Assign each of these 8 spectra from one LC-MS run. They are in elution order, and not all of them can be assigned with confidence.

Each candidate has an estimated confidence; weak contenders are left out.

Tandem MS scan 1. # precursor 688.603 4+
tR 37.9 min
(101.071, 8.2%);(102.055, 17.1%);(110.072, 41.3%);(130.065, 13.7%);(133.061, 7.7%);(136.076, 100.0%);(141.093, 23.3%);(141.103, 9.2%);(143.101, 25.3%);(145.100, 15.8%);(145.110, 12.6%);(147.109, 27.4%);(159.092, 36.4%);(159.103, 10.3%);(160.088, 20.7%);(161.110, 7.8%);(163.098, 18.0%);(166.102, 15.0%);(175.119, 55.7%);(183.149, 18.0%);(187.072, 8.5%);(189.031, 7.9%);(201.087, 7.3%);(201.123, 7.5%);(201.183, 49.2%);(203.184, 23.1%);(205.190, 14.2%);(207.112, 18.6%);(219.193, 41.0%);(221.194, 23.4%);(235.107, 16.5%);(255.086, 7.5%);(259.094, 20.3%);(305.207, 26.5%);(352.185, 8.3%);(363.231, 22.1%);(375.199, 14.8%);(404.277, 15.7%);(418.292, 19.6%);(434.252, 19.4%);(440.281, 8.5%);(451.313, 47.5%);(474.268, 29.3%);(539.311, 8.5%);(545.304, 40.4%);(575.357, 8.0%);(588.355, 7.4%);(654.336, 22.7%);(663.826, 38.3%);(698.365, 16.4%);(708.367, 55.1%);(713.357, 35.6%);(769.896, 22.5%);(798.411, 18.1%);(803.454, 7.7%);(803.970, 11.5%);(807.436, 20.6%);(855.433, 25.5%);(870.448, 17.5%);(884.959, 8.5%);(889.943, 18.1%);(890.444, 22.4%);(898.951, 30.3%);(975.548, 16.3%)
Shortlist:
- [iTRAQ8plex]-ELSEDRYEVIGNSFVYAVAER selected as M+1: secure, 99%
Matched intensity: 46%
Labelled peaks: 102.055 = imm. E; 136.076 = imm. Y; 175.119 = y1; 201.087 = internal-AE; 201.123 = internal-LS; 207.112 = internal-SF-28; 235.107 = internal-SF; 375.199 = y3; 434.252 = b1; 474.268 = y4; 545.304 = y5; 654.336 = y12-18^2; 663.826 = b8^2; 708.367 = y6; 713.357 = b9^2; 769.896 = b10^2; 798.411 = b11^2; 807.436 = y7; 855.433 = b12^2; 889.943 = b13-18^2; 890.444 = b13-17^2; 898.951 = b13^2

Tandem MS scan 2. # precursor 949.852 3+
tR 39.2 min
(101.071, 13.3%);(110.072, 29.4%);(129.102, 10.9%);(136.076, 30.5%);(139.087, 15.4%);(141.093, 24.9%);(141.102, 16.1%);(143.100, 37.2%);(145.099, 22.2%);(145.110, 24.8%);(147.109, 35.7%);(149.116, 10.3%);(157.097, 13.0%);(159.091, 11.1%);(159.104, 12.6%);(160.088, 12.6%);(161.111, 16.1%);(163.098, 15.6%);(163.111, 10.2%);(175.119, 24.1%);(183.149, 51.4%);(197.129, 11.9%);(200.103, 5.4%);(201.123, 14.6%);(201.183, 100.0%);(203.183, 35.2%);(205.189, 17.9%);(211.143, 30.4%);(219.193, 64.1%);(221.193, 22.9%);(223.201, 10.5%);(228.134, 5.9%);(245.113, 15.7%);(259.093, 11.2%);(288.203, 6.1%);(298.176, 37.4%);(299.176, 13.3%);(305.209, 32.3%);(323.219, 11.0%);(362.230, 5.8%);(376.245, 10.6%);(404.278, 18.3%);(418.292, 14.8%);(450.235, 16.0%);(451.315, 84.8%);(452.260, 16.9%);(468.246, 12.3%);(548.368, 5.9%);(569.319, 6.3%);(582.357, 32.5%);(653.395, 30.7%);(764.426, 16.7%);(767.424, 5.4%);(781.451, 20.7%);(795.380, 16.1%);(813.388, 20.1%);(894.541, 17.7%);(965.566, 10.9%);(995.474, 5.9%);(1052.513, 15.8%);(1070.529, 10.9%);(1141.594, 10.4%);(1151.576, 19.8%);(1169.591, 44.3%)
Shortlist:
- [iTRAQ8plex]-ETYN[Deamidated]SLGVPISSTVQAIQAMK[iTRAQ8plex] selected as M+1: probable, 90%
Matched intensity: 34%
Labelled peaks: 101.071 = imm. Q; 136.076 = imm. Y; 298.176 = internal-PIS; 305.209 = tag ion; 451.315 = y1; 582.357 = y2; 653.395 = y3; 764.426 = y4-17; 781.451 = y4; 795.380 = b4-18; 813.388 = b4; 894.541 = y5; 965.566 = y6; 1052.513 = b7-18; 1070.529 = b7; 1141.594 = a8; 1151.576 = b8-18; 1169.591 = b8

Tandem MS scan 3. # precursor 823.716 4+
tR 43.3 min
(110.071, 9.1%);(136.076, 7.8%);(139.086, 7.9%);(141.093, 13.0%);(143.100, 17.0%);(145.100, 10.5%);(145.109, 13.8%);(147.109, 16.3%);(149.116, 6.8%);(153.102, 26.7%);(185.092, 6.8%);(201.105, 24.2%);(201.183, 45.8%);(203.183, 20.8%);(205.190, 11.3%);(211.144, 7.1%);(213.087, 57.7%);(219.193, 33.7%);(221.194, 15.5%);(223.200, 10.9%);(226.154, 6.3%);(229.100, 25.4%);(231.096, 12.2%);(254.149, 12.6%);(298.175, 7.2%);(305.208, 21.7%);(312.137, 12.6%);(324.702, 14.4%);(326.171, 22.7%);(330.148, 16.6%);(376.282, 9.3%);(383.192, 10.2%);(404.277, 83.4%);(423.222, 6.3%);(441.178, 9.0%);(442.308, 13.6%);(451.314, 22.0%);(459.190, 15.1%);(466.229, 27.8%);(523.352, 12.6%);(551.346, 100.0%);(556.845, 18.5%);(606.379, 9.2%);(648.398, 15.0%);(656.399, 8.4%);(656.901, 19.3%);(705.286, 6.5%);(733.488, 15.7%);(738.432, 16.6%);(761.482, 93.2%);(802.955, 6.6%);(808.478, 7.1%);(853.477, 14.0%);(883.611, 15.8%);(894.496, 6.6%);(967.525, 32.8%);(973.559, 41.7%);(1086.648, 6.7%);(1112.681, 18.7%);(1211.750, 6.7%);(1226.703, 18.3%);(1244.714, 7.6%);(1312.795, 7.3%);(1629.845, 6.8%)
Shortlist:
- [iTRAQ8plex]-VFPLPDLGTLPMTEYTVGGDK[iTRAQ8plex]K[iTRAQ8plex] selected as M+1: secure, 99%
Matched intensity: 70%
Labelled peaks: 136.076 = imm. Y; 185.092 = internal-PD-28; 201.105 = internal-PM-28; 211.144 = internal-PL; 213.087 = internal-PD; 229.100 = internal-PM; 231.096 = internal-TE; 305.208 = tag ion; 312.137 = internal-PMT-18; 326.171 = internal-LPD; 330.148 = internal-PMT; 376.282 = a1; 383.192 = internal-PDLG; 404.277 = b1; 423.222 = internal-PLPD; 442.308 = y2^2; 451.314 = y1; 459.190 = internal-PMTE; 523.352 = a2; 551.346 = b2; 556.845 = y5^2; 606.379 = y6^2; 648.398 = b3; 656.901 = y7^2; 733.488 = a4; 738.432 = y8^2; 761.482 = b4; 802.955 = y9^2; 853.477 = y10^2; 883.611 = y2; 967.525 = y12^2; 973.559 = b6; 1086.648 = b7; 1112.681 = y5; 1211.750 = y6; 1226.703 = b9-18; 1244.714 = b9; 1312.795 = y7

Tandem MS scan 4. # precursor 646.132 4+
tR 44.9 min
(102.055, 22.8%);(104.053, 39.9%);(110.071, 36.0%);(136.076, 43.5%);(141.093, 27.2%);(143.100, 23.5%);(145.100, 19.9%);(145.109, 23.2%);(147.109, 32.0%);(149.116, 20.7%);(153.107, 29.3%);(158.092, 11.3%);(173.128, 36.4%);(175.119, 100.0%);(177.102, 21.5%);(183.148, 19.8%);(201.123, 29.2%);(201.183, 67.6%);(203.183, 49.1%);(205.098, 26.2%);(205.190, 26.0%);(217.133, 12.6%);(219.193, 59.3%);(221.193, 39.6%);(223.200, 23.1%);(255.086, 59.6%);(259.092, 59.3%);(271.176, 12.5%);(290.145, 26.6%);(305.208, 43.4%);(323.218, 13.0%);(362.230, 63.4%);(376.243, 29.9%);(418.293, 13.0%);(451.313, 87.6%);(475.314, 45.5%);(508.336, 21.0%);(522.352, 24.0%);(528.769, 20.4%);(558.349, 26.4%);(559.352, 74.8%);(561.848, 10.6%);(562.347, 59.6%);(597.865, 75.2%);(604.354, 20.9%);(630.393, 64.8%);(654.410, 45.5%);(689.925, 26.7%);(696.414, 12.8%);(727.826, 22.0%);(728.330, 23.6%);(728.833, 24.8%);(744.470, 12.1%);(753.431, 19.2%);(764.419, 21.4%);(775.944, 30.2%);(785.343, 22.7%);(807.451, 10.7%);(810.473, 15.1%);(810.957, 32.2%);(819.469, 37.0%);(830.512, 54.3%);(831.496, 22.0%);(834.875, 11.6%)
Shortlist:
- [iTRAQ8plex]-TGK[iTRAQ8plex]IDAIAGDSISLAGTILR selected as M+1: secure, 99%
Matched intensity: 30%
Labelled peaks: 158.092 = y1-17; 175.119 = y1; 271.176 = y2-17; 559.352 = y5; 562.347 = b5^2; 597.865 = b6^2; 630.393 = y6; 654.410 = b7^2; 689.925 = b8^2; 775.944 = b10^2; 810.473 = b11-18^2; 810.957 = b11-17^2; 819.469 = b11^2; 830.512 = y8

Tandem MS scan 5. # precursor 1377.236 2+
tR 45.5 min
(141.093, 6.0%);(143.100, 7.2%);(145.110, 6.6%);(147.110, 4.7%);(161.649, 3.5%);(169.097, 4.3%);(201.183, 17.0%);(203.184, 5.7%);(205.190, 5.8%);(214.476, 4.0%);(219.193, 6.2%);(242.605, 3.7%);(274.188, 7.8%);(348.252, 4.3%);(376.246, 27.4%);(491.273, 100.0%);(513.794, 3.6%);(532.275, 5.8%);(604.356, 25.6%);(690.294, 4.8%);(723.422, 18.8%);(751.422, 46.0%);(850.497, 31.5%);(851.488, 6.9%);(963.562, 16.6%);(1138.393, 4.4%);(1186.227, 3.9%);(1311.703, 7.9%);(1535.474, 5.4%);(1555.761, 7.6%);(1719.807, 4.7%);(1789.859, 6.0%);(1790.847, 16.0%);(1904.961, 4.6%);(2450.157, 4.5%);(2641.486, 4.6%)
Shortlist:
- [iTRAQ8plex]-ADLFVIAYEDEFK[iTRAQ8plex]AEEVR selected as M+1: secure, 99%
Matched intensity: 65%
Labelled peaks: 274.188 = y2; 348.252 = a1; 376.246 = b1; 491.273 = b2; 532.275 = y4; 604.356 = b3; 751.422 = b4; 850.497 = b5; 963.562 = b6; 1311.703 = y8; 1555.761 = y10; 1789.859 = y12

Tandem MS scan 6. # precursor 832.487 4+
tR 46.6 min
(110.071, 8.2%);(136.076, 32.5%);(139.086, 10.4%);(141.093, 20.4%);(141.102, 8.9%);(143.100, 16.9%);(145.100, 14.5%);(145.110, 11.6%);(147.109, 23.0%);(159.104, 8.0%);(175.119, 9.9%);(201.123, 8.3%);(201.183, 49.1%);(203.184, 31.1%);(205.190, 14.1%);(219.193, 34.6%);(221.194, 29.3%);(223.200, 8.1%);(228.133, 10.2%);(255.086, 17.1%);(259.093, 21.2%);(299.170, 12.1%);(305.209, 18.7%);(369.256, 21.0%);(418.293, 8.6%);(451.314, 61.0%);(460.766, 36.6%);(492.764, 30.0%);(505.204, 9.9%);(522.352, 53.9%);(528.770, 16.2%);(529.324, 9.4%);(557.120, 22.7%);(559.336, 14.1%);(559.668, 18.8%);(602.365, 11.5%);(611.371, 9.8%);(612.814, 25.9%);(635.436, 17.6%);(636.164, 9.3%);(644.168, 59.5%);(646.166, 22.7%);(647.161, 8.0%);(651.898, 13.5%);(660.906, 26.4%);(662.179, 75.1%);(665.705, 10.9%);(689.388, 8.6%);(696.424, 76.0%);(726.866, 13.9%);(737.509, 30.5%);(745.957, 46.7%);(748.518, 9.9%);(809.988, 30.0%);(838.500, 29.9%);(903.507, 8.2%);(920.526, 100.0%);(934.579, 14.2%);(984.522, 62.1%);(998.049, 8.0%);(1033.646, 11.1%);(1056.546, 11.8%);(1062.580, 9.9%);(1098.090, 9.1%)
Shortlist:
- [iTRAQ8plex]-K[iTRAQ8plex]PANTTVAVQGFGN[Deamidated]AGAVVADLLAK[iTRAQ8plex] selected as M+1: favoured, 75%
- [iTRAQ8plex]-K[iTRAQ8plex]PANTTVAVQGFGNAGAVVADLLAK[iTRAQ8plex] selected as M+2: outside chance, 10%
The 1 Da shift has two readings: isotope or deamidation.
Labelled peaks, assuming the first: 228.133 = internal-GAV; 299.170 = internal-AVQ; 305.209 = tag ion; 369.256 = b1^2; 451.314 = y1; 522.352 = y2; 602.365 = b6-18^2; 611.371 = b6^2; 635.436 = y3; 651.898 = b7-18^2; 660.906 = b7^2; 696.424 = b8^2; 737.509 = b1; 745.957 = b9^2; 748.518 = y4; 809.988 = b10^2; 838.500 = b11^2; 934.579 = y6; 998.049 = b14^2; 1033.646 = y7

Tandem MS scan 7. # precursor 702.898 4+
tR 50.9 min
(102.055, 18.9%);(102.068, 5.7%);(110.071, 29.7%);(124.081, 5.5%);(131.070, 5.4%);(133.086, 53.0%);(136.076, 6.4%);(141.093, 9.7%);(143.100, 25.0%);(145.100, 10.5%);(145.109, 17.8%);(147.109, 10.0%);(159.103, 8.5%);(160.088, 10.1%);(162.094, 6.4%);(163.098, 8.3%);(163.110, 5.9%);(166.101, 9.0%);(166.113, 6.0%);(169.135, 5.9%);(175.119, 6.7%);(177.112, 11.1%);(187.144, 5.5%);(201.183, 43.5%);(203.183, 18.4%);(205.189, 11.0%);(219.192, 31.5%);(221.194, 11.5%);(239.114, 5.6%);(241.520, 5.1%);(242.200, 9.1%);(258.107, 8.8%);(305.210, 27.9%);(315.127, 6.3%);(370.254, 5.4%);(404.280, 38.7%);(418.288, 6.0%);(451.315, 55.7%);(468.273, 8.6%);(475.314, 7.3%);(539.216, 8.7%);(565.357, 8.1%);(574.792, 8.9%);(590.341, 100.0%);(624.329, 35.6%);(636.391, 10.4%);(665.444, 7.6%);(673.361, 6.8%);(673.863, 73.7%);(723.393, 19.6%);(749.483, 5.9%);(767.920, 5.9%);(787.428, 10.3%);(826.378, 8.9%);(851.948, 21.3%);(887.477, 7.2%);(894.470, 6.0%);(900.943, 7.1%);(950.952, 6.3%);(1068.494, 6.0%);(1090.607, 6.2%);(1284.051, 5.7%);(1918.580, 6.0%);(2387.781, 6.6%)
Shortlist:
- [iTRAQ8plex]-N[Deamidated]GRLDSAEVVVQEALTALANK[iTRAQ8plex] selected as M+1: favoured, 80%
Labelled peaks: 102.055 = imm. E; 305.210 = tag ion; 451.315 = y1; 565.357 = y2; 574.792 = b8^2; 624.329 = b9^2; 636.391 = y3; 673.863 = b10^2; 723.393 = b11^2; 749.483 = y4; 787.428 = b12^2; 851.948 = b13^2; 887.477 = b14^2

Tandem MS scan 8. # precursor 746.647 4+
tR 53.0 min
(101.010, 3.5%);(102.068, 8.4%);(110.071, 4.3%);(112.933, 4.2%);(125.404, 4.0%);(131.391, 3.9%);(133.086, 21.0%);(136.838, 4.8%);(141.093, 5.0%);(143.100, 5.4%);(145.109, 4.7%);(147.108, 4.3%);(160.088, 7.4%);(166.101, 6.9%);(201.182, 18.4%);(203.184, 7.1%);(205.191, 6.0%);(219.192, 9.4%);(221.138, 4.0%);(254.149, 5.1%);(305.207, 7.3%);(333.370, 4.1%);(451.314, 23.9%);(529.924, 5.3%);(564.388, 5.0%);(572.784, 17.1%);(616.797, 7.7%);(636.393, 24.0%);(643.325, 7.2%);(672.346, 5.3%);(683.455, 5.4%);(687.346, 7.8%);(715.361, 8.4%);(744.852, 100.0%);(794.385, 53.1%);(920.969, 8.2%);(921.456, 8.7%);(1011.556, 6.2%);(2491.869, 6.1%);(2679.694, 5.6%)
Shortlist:
- [iTRAQ8plex]-ESGHPGGFASAADVIASLMMLGQK[iTRAQ8plex] selected as M+1: probable, 90%
Matched intensity: 52%
Labelled peaks: 110.071 = imm. H; 451.314 = y1; 572.784 = b9^2; 636.393 = y3; 715.361 = b4; 744.852 = b13^2; 794.385 = b14^2; 1011.556 = y6

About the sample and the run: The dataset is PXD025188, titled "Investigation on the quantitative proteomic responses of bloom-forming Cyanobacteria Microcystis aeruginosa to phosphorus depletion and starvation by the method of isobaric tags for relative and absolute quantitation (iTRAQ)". The material is from Microcystis aeruginosa. Cells ground in liquid nitrogen, TCA/acetone precipitation, SDT lysis, FASP trypsin digestion, 8-plex iTRAQ labelling, pooled, SCX fractionation into 15 fractions, C18 nanoLC-MS/MS (60 min) on Q Exactive, positive mode, top-10 HCD. Sample details: strain: FACHB-905; material: cells; medium: BG-11 with varied phosphorus; time: 7 days; mixed conditions: phosphorus 5.4 mg/L (2 replicates), 0.054 mg/L (3 replicates), 0 mg/L (3 replicates); fraction: SCX fraction 10. The sample was digested using trypsin. Which instrument and fragmentation? Q Exactive HF and HCD.